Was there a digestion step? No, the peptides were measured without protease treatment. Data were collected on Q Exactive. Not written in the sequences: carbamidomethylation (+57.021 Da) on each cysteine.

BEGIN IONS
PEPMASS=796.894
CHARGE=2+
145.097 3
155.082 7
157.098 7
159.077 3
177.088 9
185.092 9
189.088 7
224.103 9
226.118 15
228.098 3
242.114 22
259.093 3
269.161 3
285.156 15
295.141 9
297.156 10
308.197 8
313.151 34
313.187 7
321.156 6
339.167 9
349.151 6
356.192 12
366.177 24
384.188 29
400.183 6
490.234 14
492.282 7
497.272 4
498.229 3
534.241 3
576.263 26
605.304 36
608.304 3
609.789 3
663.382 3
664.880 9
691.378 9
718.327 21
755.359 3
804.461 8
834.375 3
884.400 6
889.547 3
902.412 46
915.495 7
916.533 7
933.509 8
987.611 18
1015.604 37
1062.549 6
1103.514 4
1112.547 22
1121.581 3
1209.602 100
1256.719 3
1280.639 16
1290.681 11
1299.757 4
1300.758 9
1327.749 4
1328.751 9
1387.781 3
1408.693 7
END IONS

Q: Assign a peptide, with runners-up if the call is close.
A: SPGAAPPLPSPSKEEE [0.99]

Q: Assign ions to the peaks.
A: 155.082 is int PG; 157.098 is a2+; 185.092 is b2+; 224.103 is b3-H2O+; 226.118 is int PGA; 242.114 is b3+; 259.093 is y2-H2O+; 285.156 is a4+; 295.141 is b4-H2O+; 297.156 is int PGAA; 308.197 is int PPL; 313.151 is b4+; 313.187 is int PSK; 356.192 is a5+; 366.177 is b5-H2O+; 384.188 is b5+; 492.282 is int PPLPS; 497.272 is int PSPSK; 534.241 is y4+; 605.304 is y11++; 663.382 is a8+; 691.378 is b8+; 718.327 is y6+; 884.400 is y8-H2O+; 902.412 is y8+; 1112.547 is y10+; 1209.602 is y11+; 1280.639 is y12+; 1408.693 is y14+

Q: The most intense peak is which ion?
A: The signal at m/z 1209.602 corresponds to y11+, namely the last 11 residues (PPLPSPSKEEE), charge 1+.

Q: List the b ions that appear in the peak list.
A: b2, b3, b4, b5 and b8.